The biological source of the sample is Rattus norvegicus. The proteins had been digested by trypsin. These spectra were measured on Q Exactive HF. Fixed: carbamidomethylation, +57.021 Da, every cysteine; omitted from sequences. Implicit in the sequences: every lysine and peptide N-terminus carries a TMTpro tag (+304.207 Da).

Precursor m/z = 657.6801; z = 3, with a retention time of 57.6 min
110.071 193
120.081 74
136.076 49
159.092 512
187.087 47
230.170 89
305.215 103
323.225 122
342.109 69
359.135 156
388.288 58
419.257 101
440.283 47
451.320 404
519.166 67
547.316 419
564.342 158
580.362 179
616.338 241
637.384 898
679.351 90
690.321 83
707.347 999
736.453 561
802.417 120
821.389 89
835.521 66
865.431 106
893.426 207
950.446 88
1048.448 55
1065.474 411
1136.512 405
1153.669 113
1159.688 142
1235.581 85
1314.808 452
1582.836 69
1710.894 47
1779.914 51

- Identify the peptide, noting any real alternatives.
  #1 NQCWGDAVVGEK | 0.99

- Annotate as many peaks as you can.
  - immonium W, 159.092
- tag ion, 305.215
- internal WGD, 359.135
- b1, 419.257
- y1, 451.320
- internal CWGD, 519.166
- b2, 547.316
- y2, 580.362
- y3, 637.384
- a3, 679.351
- b3-NH3, 690.321
- b3, 707.347
- y4, 736.453
- y5, 835.521
- a4, 865.431
- b4, 893.426
- b5, 950.446
- b6-NH3, 1048.448
- b6, 1065.474
- b7, 1136.512
- b8, 1235.581

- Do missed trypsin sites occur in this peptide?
  No, none.

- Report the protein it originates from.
  Protein transport protein sec16 (Sec16a, A0A8I5ZTA3), residues 870 to 881.

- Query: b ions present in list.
  b1, b2, b3, b4, b5, b6, b7 and b8.